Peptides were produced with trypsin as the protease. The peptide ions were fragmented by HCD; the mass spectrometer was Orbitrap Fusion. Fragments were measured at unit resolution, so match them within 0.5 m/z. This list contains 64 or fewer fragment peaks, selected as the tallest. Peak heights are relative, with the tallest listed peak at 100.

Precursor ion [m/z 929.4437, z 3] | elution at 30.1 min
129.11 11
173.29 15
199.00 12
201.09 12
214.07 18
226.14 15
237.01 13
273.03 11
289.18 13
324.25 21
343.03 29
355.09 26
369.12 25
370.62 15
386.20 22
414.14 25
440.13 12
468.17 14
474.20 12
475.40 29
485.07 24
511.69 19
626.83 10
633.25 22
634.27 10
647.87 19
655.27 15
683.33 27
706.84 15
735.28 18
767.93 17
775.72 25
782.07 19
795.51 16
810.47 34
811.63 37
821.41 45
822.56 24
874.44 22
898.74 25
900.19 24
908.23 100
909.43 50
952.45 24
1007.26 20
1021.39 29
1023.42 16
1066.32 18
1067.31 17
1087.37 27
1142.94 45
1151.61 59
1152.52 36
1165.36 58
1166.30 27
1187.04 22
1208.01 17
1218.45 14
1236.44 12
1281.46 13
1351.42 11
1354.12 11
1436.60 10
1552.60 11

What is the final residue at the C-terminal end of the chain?
Arginine, R.

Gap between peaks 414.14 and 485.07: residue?
The two peaks differ by 70.93; this matches alanine (A), residue mass 71.04.

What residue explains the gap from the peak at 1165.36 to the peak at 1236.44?
They sit 71.08 apart, and that matches alanine (A) (residue mass 71.04).

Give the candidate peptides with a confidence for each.
VNEAAPEKPQDDAANAGSISSTSASVNR - confident

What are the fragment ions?
214.07: b2
289.18: y2
343.03: b3
414.14: b4
468.17: b5-NH3
485.07: b5
633.25: y6
634.27: y6 isotope
647.87: b12^2+
775.72: b15^2+
811.63: b16^2+
821.41: y8
822.56: y8 isotope
874.44: b18-H2O^2+
908.23: y9
909.43: y9 isotope
1021.39: y10
1142.94: y23-NH3^2+ or y23-H2O^2+
1151.61: y23^2+
1165.36: y12
1166.30: y12 isotope
1187.04: y24^2+
1218.45: y13-H2O
1236.44: y13
1436.60: b14

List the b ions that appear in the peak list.
b2, b3, b4, b5, b12, b14, b15 and b16.

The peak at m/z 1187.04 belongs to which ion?
mz=1187.04; ion=y24^2+; description=the last 24 residues (APEKPQDDAANAGSISSTSASVNR), charge 2+

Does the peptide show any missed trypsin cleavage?
Zero missed sites.